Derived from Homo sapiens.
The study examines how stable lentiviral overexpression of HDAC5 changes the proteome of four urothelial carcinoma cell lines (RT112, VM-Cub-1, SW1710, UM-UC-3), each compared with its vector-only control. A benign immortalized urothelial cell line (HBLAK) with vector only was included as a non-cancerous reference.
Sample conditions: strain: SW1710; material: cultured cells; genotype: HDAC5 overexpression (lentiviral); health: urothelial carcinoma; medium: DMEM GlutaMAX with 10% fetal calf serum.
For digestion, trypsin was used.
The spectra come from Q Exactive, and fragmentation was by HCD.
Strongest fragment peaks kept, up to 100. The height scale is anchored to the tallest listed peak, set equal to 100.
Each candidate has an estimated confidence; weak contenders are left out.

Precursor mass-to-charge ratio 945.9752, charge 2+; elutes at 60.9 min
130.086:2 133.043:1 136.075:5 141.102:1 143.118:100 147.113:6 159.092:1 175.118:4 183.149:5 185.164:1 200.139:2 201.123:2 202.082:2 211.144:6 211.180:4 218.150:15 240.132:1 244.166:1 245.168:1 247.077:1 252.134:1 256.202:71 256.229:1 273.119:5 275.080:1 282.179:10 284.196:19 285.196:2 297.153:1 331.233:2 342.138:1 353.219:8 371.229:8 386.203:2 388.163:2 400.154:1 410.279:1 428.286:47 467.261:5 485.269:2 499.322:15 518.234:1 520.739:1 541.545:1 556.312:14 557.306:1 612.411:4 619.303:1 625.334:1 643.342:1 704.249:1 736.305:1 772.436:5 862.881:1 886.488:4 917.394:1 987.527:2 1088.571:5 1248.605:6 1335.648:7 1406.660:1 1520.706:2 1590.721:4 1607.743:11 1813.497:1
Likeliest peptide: [Carbamidomethyl]-IISNASC[Carbamidomethyl]TTNC[Carbamidomethyl]LAPLAK
Confidence in the match: moderate, 70%
Could also be: none
Peak identities: [(130.086, "y1-NH3"), (133.043, "imm C(cam)"), (143.118, "a1"), (147.113, "y1"), (183.149, "PL-CO internal"), (200.139, "y2-H2O"), (201.123, "y2-NH3"), (202.082, "SN internal"), (211.144, "PL internal"), (218.150, "y2"), (256.202, "a2"), (273.119, "SNA internal"), (275.080, "NC[Carbamidomethyl] internal"), (282.179, "LAP internal"), (284.196, "b2"), (331.233, "y3"), (353.219, "b3-H2O"), (371.229, "b3"), (386.203, "ISNA internal"), (388.163, "NC[Carbamidomethyl]L internal"), (410.279, "y4-H2O"), (428.286, "y4"), (467.261, "b4-H2O"), (485.269, "b4"), (499.322, "y5"), (556.312, "b5"), (612.411, "y6"), (625.334, "b6-H2O"), (643.342, "b6"), (772.436, "y7"), (886.488, "y8"), (987.527, "y9"), (1088.571, "y10"), (1248.605, "y11"), (1335.648, "y12"), (1406.660, "y13"), (1520.706, "y14"), (1590.721, "y15-NH3"), (1607.743, "y15")]